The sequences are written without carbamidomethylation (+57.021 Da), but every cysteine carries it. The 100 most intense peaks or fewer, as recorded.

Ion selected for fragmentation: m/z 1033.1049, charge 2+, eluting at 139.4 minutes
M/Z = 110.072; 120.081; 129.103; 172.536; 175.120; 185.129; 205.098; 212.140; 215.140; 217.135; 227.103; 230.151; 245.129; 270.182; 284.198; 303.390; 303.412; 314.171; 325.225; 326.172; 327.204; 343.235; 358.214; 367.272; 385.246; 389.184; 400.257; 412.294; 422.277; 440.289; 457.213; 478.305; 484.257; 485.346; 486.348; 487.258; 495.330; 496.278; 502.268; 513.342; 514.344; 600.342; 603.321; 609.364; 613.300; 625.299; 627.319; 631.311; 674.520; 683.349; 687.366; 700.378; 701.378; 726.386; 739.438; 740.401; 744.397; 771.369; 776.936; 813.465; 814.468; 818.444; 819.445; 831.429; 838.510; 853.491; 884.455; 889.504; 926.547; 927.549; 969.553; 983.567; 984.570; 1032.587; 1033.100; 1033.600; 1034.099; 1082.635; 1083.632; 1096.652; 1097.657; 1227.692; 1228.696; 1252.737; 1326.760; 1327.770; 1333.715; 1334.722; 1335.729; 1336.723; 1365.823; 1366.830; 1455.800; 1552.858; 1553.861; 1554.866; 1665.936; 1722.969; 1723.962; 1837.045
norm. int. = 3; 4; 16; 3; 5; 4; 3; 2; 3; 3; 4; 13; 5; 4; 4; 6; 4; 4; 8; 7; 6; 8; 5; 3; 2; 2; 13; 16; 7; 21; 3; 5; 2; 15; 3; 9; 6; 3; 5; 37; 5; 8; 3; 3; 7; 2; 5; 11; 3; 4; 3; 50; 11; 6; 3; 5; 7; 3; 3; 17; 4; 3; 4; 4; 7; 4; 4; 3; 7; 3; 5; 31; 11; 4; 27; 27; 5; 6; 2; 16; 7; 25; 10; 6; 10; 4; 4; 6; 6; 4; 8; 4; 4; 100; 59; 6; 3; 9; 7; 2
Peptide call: TKLGLPEVMLGLLPGGGGTVR
Estimated confidence: 0.99
Chemical formula: C92H161N25O26S; Intensity explained: 74%; Bond coverage: 14 of 20; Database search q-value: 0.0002; Protein match: Trifunctional enzyme subunit alpha, mitochondrial (Mtpalpha, Q9V397); Protein's organism: Drosophila melanogaster; Residues the ladder does not order: T1-K2, G15-V20
Peak assignments: y16 = 1552.858, y16 iso1 = 1553.861, y8 = 700.378, b5 = 513.342, y11 = 983.567, precursor^2 = 1033.100, precursor^2 iso1 = 1033.600, y13 = 1227.692, y9 = 813.465, y12 = 1096.652, internal KLGL = 412.294, a5 = 485.346, b4 = 400.257, b2 = 230.151, y11 iso1 = 984.570, y8 iso1 = 701.378, y13 iso1 = 1228.696, y14 = 1326.760, y18 = 1722.969, b13 = 1365.823, b3 = 343.235, b3-H2O = 325.225, y10 = 926.547, internal PEV = 326.172, b8 = 838.510, y12 iso1 = 1097.657, y18 iso1 = 1723.962, b10 = 1082.635, b12 = 1252.737, y16 iso2 = 1554.866, b5-H2O = 495.330, b9 = 969.553, b5 iso1 = 514.344, y1 = 175.120, y3-NH3 = 358.214, internal PEVMLG = 627.319, precursor^2 iso2 = 1034.099, y14 iso1 = 1327.770, internal LGL = 284.198, y8-NH3 = 683.349, y15 = 1455.800, y9 iso1 = 814.468, b13 iso1 = 1366.830, internal PE = 227.103, b7 = 739.438, internal PEVM = 457.213, y16^2 = 776.936, y7 = 603.321, a5 iso1 = 486.348, y10 iso1 = 927.549, y17 = 1665.936, b10 iso1 = 1083.632, b2-H2O = 212.140

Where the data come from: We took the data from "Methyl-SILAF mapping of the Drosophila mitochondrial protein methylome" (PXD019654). Organism(s): Drosophila melanogaster. Enzyme used for proteolysis: trypsin. Precursor fragmentation: HCD.